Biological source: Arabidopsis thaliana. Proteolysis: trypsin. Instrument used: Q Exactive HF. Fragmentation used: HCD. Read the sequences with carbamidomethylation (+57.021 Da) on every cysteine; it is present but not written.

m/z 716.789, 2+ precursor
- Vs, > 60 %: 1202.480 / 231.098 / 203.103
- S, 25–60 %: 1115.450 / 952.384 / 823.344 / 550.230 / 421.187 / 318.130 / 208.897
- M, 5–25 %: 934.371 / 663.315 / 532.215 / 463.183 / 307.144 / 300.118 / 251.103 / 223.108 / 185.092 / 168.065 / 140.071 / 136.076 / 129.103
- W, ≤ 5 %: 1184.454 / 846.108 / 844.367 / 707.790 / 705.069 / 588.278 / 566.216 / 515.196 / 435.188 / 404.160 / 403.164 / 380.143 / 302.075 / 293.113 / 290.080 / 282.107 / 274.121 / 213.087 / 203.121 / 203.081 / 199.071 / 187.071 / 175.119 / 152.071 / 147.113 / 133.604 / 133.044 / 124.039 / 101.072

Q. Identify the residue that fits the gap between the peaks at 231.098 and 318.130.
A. The spacing of 87.032 matches serine (S), whose residue mass is 87.032.

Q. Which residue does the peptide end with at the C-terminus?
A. K, that is, lysine.

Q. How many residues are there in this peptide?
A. 11 residues long.

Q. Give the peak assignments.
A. y1 +K (147.11), y2 +C (307.14), y3 +N (421.19), y4 +E (550.23), y5 +I (663.32), y6 +C (823.34), y7 +E (952.38), y8 +Y (1115.45), y9 +S (1202.48), b2 +TE (231.10), b3 +S (318.13), y1-H2O (129.10), y3-NH3 (404.16), y4-H2O (532.22), y7-H2O (934.37), b2-H2O (213.09), b3-H2O (300.12), b4-H2O (463.18), a2 (203.10), parent-H2O++ (707.79), internal-SY-CO (223.11), internal-SY (251.10), internal-CI (274.12), internal-EC (290.08), internal-YE (293.11), internal-ESY (380.14), internal-ECI (403.16), imm(C(cam)) (133.04), imm(Y) (136.08)

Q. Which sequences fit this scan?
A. TESYECIENCK (prob. 99%)

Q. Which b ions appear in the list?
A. b2 and b3.

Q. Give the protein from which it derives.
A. (thale cress) hypothetical protein (AT9943_LOCUS6419, A0A7G2E8J8), residues 121 to 131; the same sequence is also encoded elsewhere (other genes: 2).

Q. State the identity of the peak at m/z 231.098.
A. Ion b2 is the peak at m/z 231.098: the first 2 residues (TE), charge 1+.